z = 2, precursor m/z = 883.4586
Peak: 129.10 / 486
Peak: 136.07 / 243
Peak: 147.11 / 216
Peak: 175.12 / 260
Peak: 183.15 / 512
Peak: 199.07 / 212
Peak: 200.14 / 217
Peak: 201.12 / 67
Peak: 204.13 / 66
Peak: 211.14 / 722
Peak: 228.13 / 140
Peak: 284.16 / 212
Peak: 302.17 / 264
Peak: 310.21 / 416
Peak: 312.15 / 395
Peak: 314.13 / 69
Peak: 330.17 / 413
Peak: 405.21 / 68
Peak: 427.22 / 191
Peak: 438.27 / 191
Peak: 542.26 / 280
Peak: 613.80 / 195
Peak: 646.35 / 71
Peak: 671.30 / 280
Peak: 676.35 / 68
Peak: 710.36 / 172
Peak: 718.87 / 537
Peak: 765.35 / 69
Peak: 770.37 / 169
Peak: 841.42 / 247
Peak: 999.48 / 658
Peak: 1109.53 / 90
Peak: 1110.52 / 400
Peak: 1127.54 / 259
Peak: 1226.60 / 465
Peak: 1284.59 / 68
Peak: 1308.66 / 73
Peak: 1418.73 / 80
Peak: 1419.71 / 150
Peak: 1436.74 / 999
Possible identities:
* [+42.0106]-SSIPIVQGTAVEHNGSK	99%
Precursor error: +1.1 ppm
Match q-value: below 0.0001
Assigned peaks: 129.10 (y1-H2O) | 147.11 (y1) | 183.15 (IP-CO internal) | 199.07 (b2-H2O) | 200.14 (VQ-CO internal) | 201.12 (SI internal) | 211.14 (IP internal) | 228.13 (VQ internal) | 302.17 (a3) | 310.21 (PIV internal) | 312.15 (b3-H2O) | 330.17 (b3) | 405.21 (y4) | 427.22 (b4) | 438.27 (PIVQ internal) | 542.26 (y5) | 613.80 (y12 2+) | 671.30 (y6) | 710.36 (y14-NH3 2+) | 718.87 (y14 2+) | 770.37 (y7) | 841.42 (y8) | 999.48 (y10) | 1109.53 (y11-H2O) | 1110.52 (y11-NH3) | 1127.54 (y11) | 1226.60 (y12) | 1418.73 (y14-H2O) | 1419.71 (y14-NH3) | 1436.74 (y14)

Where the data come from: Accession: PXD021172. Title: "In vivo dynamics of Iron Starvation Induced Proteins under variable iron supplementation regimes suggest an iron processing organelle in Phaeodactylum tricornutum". The specimen is from Phaeodactylum tricornutum. Sample details: material: cells. Digestion was done with trypsin. The peptides were measured on Q Exactive Plus.